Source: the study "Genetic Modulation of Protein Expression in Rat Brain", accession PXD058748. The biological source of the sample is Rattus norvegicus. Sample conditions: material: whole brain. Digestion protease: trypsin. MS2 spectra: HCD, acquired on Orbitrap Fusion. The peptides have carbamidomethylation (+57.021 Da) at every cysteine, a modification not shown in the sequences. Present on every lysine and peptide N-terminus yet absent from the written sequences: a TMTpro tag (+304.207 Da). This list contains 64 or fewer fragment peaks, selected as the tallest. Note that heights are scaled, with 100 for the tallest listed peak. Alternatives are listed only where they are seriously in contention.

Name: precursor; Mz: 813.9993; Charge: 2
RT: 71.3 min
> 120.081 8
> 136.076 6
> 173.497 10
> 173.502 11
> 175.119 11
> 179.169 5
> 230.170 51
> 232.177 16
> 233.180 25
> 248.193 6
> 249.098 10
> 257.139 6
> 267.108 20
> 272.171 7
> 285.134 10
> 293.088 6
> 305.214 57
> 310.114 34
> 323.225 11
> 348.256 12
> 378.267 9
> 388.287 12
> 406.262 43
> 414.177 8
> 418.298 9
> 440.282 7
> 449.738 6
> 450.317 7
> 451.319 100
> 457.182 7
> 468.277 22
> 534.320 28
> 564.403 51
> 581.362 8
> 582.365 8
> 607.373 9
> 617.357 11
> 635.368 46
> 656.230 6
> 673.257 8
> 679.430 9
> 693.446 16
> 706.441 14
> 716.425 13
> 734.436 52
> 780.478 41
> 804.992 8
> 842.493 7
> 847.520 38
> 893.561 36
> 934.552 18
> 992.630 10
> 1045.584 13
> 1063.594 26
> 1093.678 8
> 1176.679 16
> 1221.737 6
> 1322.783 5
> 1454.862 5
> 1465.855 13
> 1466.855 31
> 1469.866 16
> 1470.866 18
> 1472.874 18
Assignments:
451.319  y_1+
564.403  y_2+
693.446  y_3+
780.478  y_4+
893.561  y_5+
992.630  y_6+
1093.678  y_7+
1221.737  y_8+
406.262  b_1+
534.320  b_2+
635.368  b_3+
734.436  b_4+
847.520  b_5+
934.552  b_6+
1063.594  b_7+
1176.679  b_8+
617.357  b_3-H2O+
716.425  b_4-H2O+
1045.584  b_7-H2O+
378.267  a_1+
607.373  a_3+
706.441  a_4+
804.992  parent-H2O++
305.214  intact tag
Rank 1: TQTVLSELK (confidence 0.99)
Chemical formula: C60[13C]14H129N13[15N]4O22; Theoretical neutral mass: 1625.9849 Da; Error: -0.5 ppm; Cleavages seen: 8 of 8; Protein match: Sarcolemmal membrane-associated protein (Slmap, P0C219); Residues: 787-795; Protein's organism: Rattus norvegicus; Observed mass: 1625.984 Da; Order not fixed by the main ion series: none